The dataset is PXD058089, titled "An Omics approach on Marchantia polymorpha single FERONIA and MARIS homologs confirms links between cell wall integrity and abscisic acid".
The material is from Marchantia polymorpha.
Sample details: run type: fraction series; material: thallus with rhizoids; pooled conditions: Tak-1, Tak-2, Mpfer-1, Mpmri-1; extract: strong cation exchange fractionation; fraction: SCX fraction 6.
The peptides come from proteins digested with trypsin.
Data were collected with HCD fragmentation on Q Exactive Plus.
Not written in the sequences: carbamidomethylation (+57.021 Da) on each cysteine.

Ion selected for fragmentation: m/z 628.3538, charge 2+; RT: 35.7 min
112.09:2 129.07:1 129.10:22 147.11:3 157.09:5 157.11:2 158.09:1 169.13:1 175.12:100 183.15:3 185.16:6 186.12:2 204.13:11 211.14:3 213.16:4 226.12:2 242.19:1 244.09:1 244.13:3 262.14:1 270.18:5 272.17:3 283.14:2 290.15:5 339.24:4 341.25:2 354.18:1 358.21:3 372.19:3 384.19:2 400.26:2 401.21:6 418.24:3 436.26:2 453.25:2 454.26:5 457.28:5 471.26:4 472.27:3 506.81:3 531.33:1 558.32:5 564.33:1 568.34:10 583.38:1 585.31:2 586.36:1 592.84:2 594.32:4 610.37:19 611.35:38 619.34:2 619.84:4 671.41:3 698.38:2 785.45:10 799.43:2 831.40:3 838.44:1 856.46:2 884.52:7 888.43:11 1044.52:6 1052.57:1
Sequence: AGDKVNLTGPVGK
Certainty: 99%
PTMs: none
Molecular formula: C54H94N16O18
Calculated mass: 1254.6932 Da
Matched intensity: 28%
Explained peaks: 129.07 = b2 | 129.10 = y1-H2O | 147.11 = y1 | 186.12 = y2-H2O | 204.13 = y2 | 244.09 = b3 | 354.18 = b4-H2O | 372.19 = b4 | 400.26 = y4 | 453.25 = b5-H2O | 457.28 = y5 | 471.26 = b5 | 506.81 = y10^2+ | 558.32 = y6 | 564.33 = y11^2+ | 585.31 = b6 | 592.84 = y12^2+ | 619.34 = prec-H2O^2+ | 619.84 = prec-NH3^2+ | 671.41 = y7 | 698.38 = b7 | 785.45 = y8 | 799.43 = b8 | 838.44 = b9-H2O | 856.46 = b9 | 884.52 = y9 | 1052.57 = b11